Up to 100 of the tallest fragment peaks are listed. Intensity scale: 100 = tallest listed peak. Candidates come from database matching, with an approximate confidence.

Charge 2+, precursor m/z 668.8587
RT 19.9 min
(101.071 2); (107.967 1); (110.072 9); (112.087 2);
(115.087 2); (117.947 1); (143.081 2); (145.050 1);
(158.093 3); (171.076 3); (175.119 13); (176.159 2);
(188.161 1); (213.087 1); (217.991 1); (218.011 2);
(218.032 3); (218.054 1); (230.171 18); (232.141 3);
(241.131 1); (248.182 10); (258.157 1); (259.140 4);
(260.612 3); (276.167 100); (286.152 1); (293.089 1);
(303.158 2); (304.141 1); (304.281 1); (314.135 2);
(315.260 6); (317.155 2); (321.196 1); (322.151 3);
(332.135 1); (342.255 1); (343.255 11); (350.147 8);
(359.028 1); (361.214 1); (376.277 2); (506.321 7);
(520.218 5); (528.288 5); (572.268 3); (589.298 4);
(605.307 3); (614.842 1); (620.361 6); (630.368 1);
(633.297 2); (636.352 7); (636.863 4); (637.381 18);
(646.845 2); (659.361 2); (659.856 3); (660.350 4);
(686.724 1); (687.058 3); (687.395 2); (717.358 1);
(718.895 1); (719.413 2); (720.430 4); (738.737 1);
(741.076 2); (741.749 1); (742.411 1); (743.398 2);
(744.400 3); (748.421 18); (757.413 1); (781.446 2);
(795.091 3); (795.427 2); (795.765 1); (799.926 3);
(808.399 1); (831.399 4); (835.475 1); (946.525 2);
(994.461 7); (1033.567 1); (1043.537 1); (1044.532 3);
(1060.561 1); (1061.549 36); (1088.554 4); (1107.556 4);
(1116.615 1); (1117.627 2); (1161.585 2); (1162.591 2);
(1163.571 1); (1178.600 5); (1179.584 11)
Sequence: (tmt)-LYNQPTDTR
P(correct): 99%
Formula: C55[13C]4H94N15[15N]O19
Theoretical neutral mass: 1335.6986 Da
Error: +3.2 ppm
Matched intensity: 58%
Source protein: Similar to solute carrier family 25, member 35, isoform CRA_a (Slc25a35, F7F327)
Residues: 233-241
Taxon: Rattus norvegicus
Precursor neutral mass: 1335.703 Da
Stretches of unproven order: P5-T6
Assignments: 175.119 y1 | 276.167 y2 | 589.298 y5 | 717.358 y6 | 831.399 y7 | 994.461 y8 | 343.255 b1 | 506.321 b2 | 620.361 b3 | 748.421 b4 | 946.525 b6 | 1061.549 b7 | 1162.591 b8 | 158.093 y1-NH3 | 258.157 y2-H2O | 259.140 y2-NH3 | 572.268 y5-NH3 | 1043.537 b7-H2O | 1044.532 b7-NH3 | 315.260 a1 | 720.430 a4 | 659.856 prec-H2O 2+ | 660.350 prec-NH3 2+ | 314.135 internal PTD | 101.071 imm Q | 112.087 imm R-NH3 | 230.171 cleaved tag

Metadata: organism=Rattus norvegicus. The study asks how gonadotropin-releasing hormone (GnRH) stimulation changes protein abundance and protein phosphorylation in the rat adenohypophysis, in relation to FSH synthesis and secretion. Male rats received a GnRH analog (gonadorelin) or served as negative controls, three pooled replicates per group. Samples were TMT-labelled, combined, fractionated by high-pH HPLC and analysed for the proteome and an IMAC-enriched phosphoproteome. The sample: material: adenohypophysis; multiplexed conditions: negative control and GnRH (gonadorelin) treated. Protease used: trypsin. Instrument = Q Exactive HF; fragmentation = HCD.